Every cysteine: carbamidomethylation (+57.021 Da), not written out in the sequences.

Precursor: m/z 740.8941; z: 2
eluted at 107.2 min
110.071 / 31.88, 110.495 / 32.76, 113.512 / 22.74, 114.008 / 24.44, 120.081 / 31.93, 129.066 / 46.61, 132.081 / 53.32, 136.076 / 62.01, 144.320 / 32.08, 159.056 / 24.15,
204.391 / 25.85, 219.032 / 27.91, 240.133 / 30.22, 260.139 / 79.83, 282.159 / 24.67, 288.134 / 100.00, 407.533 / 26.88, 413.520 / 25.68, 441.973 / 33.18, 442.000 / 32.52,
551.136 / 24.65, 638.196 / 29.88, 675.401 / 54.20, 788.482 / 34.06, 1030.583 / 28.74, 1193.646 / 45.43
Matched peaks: 675.401 y6; 788.482 y7; 1030.583 y9; 1193.646 y10; 288.134 b2; 260.139 a2; 136.076 immonium Y
Ranked matches:
1. TWYNQLSLNTLK	0.90
Theoretical neutral mass: 1479.7722 Da
Precursor mass error: +1.0 ppm
Intensity explained: 41%
Bond coverage: 4 of 11
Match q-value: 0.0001
From protein: Vesicle amine transport 1 (VAT1, A0A671XSC5)
Location: 319-330
Observed mass: 1479.774 Da
Order taken from the database: T1-W2, N4-Q5, S7-K12

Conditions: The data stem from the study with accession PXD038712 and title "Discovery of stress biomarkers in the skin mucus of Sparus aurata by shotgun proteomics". Sample from Sparus aurata. Gilthead seabream were exposed to mild and more intense levels of different stressors (overcrowding, repeated net-handling, hypoxia) in triplicate tanks, with four fish per tank sampled. Skin mucus proteomes were profiled by shotgun proteomics to find minimally invasive stress biomarkers and stress-related pathway changes. The sample: material: skin mucus; treatment: hypoxia. The proteins were cleaved with trypsin. Spectrometer: Q Exactive.